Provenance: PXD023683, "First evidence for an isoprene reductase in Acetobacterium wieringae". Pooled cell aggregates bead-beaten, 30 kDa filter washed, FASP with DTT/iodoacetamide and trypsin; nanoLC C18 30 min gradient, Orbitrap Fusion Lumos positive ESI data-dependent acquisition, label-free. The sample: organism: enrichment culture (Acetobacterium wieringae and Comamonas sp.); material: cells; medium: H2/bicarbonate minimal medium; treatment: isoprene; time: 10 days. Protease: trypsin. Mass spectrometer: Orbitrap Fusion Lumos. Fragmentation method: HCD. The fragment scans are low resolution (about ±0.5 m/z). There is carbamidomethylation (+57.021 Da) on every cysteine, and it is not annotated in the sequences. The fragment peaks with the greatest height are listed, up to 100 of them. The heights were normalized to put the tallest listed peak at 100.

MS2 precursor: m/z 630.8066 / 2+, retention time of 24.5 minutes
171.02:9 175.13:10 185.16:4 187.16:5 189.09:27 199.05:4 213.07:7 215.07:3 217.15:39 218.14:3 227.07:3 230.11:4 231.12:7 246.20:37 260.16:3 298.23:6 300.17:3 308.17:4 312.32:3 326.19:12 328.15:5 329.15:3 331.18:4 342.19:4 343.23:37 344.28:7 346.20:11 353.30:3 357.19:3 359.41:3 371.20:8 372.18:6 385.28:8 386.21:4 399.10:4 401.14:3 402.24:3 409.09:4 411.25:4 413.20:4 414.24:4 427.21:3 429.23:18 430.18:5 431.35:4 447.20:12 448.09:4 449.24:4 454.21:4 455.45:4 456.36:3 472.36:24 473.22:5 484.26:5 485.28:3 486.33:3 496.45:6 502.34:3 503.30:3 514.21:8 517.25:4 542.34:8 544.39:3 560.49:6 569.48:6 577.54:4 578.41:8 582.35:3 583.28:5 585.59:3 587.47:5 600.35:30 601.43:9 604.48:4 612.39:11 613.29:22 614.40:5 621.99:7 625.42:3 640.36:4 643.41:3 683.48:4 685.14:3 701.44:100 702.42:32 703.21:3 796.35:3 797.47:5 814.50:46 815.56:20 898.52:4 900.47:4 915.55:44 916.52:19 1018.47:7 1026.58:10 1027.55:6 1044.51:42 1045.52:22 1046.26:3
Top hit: SEETLTQEPAR
Certainty: confident
Modifications: none
Molecular formula: C51H85N15O22
Calculated monoisotopic mass: 1259.5994 Da
Precursor error: -0.6 ppm
Cleavages seen: 9 of 10
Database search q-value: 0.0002
Ions assigned:
- 175.13: y1 +R
- 246.20: y2 +A
- 343.23: y3 +P
- 472.36: y4 +E
- 600.35: y5 +Q
- 701.44: y6 +T
- 814.50: y7 +L
- 915.55: y8 +T
- 1044.51: y9 +E
- 217.15: b2 +SE
- 346.20: b3 +E
- 447.20: b4 +T
- 326.19: y3-NH3
- 582.35: y5-H2O
- 683.48: y6-H2O
- 797.47: y7-NH3
- 898.52: y8-NH3
- 1026.58: y9-H2O
- 578.41: y10-H2O^2+
- 199.05: b2-H2O
- 328.15: b3-H2O
- 429.23: b4-H2O
- 542.34: b5-H2O
- 643.41: b6-H2O
- 900.47: b8-H2O
- 189.09: a2
- 430.18: b4-H2O isotope
- 448.09: b4 isotope
- 473.22: y4 isotope
- 601.43: y5 isotope
- 702.42: y6 isotope
- 815.56: y7 isotope
- 916.52: y8 isotope
- 1045.52: y9 isotope